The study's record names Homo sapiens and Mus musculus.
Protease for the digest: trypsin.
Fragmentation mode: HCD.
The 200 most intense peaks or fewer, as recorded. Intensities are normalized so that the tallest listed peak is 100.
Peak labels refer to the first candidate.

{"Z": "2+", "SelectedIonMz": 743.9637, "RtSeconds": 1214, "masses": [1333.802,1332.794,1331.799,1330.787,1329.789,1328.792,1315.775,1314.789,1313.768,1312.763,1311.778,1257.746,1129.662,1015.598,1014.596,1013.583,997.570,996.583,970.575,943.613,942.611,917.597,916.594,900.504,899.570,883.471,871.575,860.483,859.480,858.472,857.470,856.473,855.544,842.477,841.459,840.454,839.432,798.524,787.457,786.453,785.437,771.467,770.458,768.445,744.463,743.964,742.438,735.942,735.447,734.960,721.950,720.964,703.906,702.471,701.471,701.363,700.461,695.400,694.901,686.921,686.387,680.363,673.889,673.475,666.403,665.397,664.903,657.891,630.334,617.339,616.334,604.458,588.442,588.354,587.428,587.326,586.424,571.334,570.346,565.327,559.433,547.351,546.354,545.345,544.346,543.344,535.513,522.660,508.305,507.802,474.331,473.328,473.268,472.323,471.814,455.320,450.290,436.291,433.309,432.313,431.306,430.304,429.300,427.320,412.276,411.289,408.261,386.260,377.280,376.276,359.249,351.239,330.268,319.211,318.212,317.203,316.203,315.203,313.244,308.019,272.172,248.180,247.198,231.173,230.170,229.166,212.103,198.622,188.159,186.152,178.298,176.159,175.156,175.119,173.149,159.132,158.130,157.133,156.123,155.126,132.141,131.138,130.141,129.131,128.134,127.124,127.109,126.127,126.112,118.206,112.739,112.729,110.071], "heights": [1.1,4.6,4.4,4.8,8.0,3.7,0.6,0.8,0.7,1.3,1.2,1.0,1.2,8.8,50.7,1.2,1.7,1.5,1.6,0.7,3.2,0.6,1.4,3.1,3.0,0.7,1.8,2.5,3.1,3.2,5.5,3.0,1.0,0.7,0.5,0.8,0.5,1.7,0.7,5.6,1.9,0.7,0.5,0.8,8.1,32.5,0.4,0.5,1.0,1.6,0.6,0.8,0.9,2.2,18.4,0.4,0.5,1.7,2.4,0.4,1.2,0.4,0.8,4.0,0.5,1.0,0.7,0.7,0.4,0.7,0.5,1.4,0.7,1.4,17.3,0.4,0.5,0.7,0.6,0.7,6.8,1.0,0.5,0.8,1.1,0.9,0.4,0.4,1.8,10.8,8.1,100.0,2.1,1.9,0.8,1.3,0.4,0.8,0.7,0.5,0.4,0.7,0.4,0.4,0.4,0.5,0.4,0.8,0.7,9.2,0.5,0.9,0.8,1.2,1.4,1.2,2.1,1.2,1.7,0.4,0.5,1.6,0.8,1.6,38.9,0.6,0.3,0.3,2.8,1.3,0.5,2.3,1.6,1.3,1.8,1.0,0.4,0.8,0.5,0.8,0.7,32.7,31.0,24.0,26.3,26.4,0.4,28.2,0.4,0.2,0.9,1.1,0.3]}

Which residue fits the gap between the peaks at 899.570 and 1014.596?
The separation is 115.026, consistent with aspartate (D) at residue mass 115.027.

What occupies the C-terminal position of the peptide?
K = lysine.

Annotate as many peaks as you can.
126.127 → reporter ion
127.124 → reporter ion
128.134 → reporter ion
129.131 → reporter ion
130.141 → reporter ion
131.138 → reporter ion
132.141 → reporter ion M+1
212.103 → internal-NP
230.170 → whole tag
231.173 → whole tag M+1
359.249 → y1-NH3+
376.276 → y1+
377.280 → y1+ M+1
450.290 → b4++
455.320 → y2-H2O+
473.328 → y2+
474.331 → y2+ M+1
507.802 → b5++
508.305 → b5++ M+1
559.433 → a1+
570.346 → y3-H2O+
571.334 → y3-NH3+
587.428 → b1+
588.354 → y3+
673.475 → a2+
701.471 → b2+
702.471 → b2+ M+1
734.960 → precursor-H2O++
735.447 → precursor-NH3++
735.942 → precursor-NH3++ M+1
743.964 → precursor++
744.463 → precursor++ M+1
768.445 → y5-H2O+
786.453 → y5+
787.457 → y5+ M+1
798.524 → b3+
871.575 → a4+
883.471 → y6-NH3+
899.570 → b4+
900.504 → y6+
996.583 → b5-H2O+
997.570 → b5-NH3+
1014.596 → b5+
1015.598 → b5+ M+1

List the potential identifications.
1. (+229.16)-K(+229.16)NPTDPK(+229.16) [98%]

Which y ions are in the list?
y1, y2, y3, y5 and y6.

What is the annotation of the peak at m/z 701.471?
That's b2+ at m/z 701.471, in other words the first 2 residues (KN), charge 1+.

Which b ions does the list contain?
b1, b2, b3, b4 and b5.